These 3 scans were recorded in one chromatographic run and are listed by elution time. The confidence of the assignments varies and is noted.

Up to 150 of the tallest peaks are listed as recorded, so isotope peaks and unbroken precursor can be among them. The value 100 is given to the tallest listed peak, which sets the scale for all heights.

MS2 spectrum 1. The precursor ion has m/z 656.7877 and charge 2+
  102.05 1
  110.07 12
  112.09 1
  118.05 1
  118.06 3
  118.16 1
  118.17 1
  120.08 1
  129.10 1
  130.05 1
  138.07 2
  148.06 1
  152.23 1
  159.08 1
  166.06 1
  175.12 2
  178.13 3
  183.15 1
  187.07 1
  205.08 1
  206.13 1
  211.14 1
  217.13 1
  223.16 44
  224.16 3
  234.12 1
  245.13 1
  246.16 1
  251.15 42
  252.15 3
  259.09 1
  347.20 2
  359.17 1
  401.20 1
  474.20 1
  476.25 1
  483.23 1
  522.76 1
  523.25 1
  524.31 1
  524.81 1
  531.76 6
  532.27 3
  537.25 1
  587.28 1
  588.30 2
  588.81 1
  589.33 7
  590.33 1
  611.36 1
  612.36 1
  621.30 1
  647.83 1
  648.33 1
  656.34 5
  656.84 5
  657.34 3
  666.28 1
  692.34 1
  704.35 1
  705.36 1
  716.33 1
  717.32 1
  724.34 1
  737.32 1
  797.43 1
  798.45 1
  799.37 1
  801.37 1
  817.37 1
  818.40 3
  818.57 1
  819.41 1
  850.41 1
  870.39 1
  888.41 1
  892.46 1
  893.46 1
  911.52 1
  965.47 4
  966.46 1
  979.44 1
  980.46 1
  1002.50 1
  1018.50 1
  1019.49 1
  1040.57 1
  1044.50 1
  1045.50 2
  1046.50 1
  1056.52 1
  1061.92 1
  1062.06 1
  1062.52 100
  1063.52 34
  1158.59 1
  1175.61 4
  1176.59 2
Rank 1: DAAHAAEALEEGE (prob. 0.60)
Assigned peaks: 102.05 immonium E, 110.07 immonium H, 130.05 y1-18, 148.06 y1, 159.08 a2, 187.07 b2, 205.08 y2, 537.25 b6, 666.28 b7, 737.32 b8, 850.41 b9, 979.44 b10

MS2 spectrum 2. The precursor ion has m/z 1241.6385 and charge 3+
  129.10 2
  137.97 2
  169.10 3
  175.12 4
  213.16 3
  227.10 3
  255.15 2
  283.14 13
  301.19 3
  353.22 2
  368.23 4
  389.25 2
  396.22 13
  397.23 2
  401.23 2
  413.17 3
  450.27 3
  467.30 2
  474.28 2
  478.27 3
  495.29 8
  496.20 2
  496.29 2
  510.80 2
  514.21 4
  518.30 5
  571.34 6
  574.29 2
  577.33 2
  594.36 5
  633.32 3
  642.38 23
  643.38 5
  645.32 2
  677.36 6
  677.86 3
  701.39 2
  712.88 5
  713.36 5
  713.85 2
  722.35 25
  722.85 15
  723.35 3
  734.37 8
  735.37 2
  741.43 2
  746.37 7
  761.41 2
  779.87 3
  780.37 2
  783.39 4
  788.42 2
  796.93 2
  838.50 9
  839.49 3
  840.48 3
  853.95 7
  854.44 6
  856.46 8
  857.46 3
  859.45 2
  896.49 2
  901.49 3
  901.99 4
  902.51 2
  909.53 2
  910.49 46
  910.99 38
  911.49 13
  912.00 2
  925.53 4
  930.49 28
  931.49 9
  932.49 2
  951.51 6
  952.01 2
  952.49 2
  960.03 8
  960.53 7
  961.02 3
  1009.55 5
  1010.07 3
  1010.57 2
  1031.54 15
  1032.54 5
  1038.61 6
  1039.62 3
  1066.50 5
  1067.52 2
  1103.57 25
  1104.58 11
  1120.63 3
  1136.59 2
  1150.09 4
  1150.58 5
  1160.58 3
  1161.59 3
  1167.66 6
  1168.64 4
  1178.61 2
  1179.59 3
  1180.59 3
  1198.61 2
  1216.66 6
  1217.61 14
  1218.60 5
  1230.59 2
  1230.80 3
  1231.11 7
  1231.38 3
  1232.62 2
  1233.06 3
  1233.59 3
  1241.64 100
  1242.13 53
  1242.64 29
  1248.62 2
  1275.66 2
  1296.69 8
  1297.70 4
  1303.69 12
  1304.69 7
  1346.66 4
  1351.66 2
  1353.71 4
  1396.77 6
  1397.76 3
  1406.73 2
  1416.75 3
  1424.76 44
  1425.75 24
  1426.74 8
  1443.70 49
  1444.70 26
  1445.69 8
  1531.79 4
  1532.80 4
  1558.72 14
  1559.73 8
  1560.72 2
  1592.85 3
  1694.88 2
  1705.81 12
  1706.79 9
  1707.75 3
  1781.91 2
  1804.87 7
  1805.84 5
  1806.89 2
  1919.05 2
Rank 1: RLMGLAPVSLEEGAPANLVVFDPEGETPVTDETLR (prob. 0.99)
PTMs: none
Assigned peaks: 169.10 int(AP), 175.12 y1, 213.16 int(LV), 227.10 int(PE), 283.14 int(PAN), 389.25 y3, 396.22 int(PANL), 397.23 int(PANL)+i, 401.23 b3, 413.17 int(PEGE), 495.29 int(PANLV), 496.29 int(PANLV)+i, 510.80 b10-18(2+), 514.21 int(PEGET), 518.30 y4, 571.34 b5, 594.36 int(PANLVV), 633.32 y5, 642.38 b6, 643.38 b6+i, 677.36 b13(2+), 677.86 b13(2+)+i, 712.88 b14(2+), 713.36 y13-18(2+), 713.85 y13-18(2+)+i, 722.35 y13(2+), 722.85 y13(2+)+i, 723.35 y13(2+)+2i, 734.37 y6, 735.37 y6+i, 761.41 b15(2+), 779.87 y14(2+), 780.37 y14(2+)+i, 788.42 b16-17(2+), 796.93 b16(2+), 838.50 b8, 853.95 b17(2+), 854.44 b17(2+)+i, 901.49 b18-18(2+), 901.99 b18-17(2+), 910.49 b18(2+), 910.99 b18(2+)+i, 911.49 b18(2+)+2i, 912.00 b18(2+)+3i, 925.53 b9, 930.49 y8, 931.49 y8+i, 932.49 y8+2i, 951.51 b19-17(2+), 952.01 b19-17(2+)+i, 960.03 b19(2+), 960.53 b19(2+)+i, 1009.55 b20(2+), 1031.54 y9, 1032.54 y9+i, 1038.61 b10, 1039.62 b10+i, 1150.09 y21(2+), 1160.58 y10, 1161.59 y10+i, 1167.66 b11, 1217.61 y11, 1218.60 y11+i, 1241.64 precursor(3+), 1296.69 b12, 1346.66 y12, 1353.71 b13, 1396.77 a14, 1406.73 b14-18, 1424.76 b14, 1443.70 y13, 1444.70 y13+i, 1558.72 y14, 1559.73 y14+i, 1560.72 y14+2i, 1592.85 b16, 1705.81 y15, 1804.87 y16, 1919.05 b19
Further peaks fit a co-eluting peptide: IALSSTQSYDISLPFITADASGPK, charge 2, m/z 1241.64; its peaks: 301.19 y3, 645.32 y7, 701.39 b7, 746.37 y8, 859.45 y9, 1066.50 b10, 1103.57 y11, 1179.59 b11, 1216.66 y12, 1303.69 y13, 1531.79 y15, 1781.91 y17

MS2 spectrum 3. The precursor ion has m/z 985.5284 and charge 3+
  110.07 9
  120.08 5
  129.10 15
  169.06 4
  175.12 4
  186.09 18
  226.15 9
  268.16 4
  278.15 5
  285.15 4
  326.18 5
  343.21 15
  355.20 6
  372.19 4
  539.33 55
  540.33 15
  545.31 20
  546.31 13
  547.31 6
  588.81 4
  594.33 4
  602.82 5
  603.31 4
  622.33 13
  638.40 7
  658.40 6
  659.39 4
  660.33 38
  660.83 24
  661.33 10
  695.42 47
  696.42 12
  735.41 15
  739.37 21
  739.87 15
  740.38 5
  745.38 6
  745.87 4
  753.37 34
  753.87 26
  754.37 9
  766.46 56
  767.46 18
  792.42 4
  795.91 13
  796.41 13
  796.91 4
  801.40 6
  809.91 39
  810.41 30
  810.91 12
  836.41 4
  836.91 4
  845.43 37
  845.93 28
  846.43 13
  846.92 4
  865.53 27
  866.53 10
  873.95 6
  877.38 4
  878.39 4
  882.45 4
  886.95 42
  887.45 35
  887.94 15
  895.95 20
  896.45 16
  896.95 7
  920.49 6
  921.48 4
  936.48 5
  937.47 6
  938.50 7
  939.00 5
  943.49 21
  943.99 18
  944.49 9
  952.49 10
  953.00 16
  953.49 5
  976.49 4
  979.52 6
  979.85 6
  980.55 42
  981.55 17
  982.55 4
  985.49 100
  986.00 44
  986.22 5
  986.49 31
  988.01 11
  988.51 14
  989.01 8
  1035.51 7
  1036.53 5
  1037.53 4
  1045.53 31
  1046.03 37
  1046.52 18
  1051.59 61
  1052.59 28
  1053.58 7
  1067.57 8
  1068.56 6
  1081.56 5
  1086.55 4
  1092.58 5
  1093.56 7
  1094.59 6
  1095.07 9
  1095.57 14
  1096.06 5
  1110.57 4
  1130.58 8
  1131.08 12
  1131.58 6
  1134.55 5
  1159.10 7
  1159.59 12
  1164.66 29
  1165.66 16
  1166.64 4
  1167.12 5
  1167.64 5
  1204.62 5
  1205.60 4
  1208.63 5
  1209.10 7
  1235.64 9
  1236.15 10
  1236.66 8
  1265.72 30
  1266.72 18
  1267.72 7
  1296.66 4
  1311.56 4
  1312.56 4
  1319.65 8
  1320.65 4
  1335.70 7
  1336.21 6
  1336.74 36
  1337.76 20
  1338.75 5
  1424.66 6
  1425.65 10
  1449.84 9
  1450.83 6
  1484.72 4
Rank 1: GQVSLHLGQFHDWLATLADVAGVPVPAR (prob. 0.99)
PTMs: none
Assigned peaks: 110.07 immonium H, 120.08 immonium F, 169.06 b2-17, 175.12 y1, 186.09 b2, 268.16 int(VPA), 285.15 b3, 326.18 y3-17, 343.21 y3, 372.19 b4, 539.33 y5, 540.33 y5+i, 602.82 b11(2+), 622.33 b6, 638.40 y6, 660.33 b12(2+), 660.83 b12(2+)+i, 661.33 b12(2+)+2i, 695.42 y7, 696.42 y7+i, 735.41 b7, 753.37 b13(2+), 753.87 b13(2+)+i, 754.37 b13(2+)+2i, 766.46 y8, 767.46 y8+i, 792.42 b8, 801.40 b14-17(2+), 809.91 b14(2+), 810.41 b14(2+)+i, 810.91 b14(2+)+2i, 836.41 b15-18(2+), 836.91 b15-18(2+)+i, 845.43 b15(2+), 845.93 b15(2+)+i, 846.43 b15(2+)+2i, 865.53 y9, 866.53 y9+i, 886.95 b16-18(2+), 887.45 b16-18(2+)+i, 887.94 b16-18(2+)+2i, 895.95 b16(2+), 896.45 b16(2+)+i, 896.95 b16(2+)+2i, 920.49 b9, 943.49 b17-18(2+), 943.99 b17-18(2+)+i, 944.49 b17-18(2+)+2i, 952.49 b17(2+), 953.00 b17(2+)+i, 979.52 precursor-18(3+), 979.85 precursor-18(3+)+i, 980.55 y10, 981.55 y10+i, 982.55 y10+2i, 988.01 b18(2+), 988.51 b18(2+)+i, 989.01 b18(2+)+2i, 1036.53 b19-18(2+), 1045.53 b19(2+), 1046.03 b19(2+)+i, 1051.59 y11, 1052.59 y11+i, 1067.57 b10, 1086.55 b20-17(2+), 1095.07 b20(2+), 1095.57 b20(2+)+i, 1096.06 b20(2+)+2i, 1110.57 y21(2+), 1130.58 b21(2+), 1131.08 b21(2+)+i, 1131.58 b21(2+)+2i, 1159.10 b22(2+), 1159.59 b22(2+)+i, 1164.66 y12, 1165.66 y12+i, 1167.12 y22(2+), 1204.62 b11, 1208.63 b23(2+), 1235.64 y23(2+), 1236.15 y23(2+)+i, 1236.66 y23(2+)+2i, 1265.72 y13, 1266.72 y13+i, 1267.72 y13+2i, 1319.65 b12, 1320.65 b12+i, 1335.70 y25(2+), 1336.21 y25(2+)+i, 1336.74 y14, 1337.76 y14+i, 1449.84 y15

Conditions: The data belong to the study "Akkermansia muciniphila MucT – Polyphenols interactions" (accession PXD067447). Origin (species): Akkermansia muciniphila ATCC BAA-835. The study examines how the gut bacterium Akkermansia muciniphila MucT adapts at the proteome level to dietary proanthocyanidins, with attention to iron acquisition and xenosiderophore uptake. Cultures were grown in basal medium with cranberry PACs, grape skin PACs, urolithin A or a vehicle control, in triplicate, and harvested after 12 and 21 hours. The sample: strain: MucT (ATCC BAA-835); material: cells; medium: basal medium; treatment: vehicle control; time: 21 h. Cleavage enzyme: trypsin. Spectra were acquired by HCD fragmentation; the instrument was Orbitrap Exploris 480.